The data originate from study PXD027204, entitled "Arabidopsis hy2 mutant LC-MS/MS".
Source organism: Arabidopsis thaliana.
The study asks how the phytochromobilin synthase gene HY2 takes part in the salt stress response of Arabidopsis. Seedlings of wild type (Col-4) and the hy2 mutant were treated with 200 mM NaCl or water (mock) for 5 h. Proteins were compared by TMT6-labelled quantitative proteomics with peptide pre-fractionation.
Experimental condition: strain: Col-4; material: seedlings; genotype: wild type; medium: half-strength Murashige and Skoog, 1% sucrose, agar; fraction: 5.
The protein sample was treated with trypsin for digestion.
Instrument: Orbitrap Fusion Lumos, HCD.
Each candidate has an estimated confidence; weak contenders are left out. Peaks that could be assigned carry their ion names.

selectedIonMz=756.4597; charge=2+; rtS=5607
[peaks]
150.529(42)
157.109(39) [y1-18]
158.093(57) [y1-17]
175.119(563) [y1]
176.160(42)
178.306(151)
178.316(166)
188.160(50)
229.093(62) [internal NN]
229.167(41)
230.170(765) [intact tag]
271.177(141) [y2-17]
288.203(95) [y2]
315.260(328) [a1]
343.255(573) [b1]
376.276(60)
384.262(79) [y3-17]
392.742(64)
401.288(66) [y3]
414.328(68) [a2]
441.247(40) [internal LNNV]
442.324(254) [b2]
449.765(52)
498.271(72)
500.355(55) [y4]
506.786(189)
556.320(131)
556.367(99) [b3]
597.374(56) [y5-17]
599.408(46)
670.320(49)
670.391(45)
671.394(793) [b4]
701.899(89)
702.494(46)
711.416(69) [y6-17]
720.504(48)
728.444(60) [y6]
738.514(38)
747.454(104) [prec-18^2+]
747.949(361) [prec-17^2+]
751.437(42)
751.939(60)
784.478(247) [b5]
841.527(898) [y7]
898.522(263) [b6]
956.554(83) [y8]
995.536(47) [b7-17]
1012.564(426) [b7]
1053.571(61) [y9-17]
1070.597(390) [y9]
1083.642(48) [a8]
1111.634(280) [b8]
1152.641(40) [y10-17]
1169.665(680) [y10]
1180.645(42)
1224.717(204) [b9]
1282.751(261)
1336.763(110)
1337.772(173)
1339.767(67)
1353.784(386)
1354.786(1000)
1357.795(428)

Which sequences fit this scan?
- [+229.1629]-LVNDLNNVLLR [secure]

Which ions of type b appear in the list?
b1, b2, b3, b4, b5, b6, b7, b8 and b9.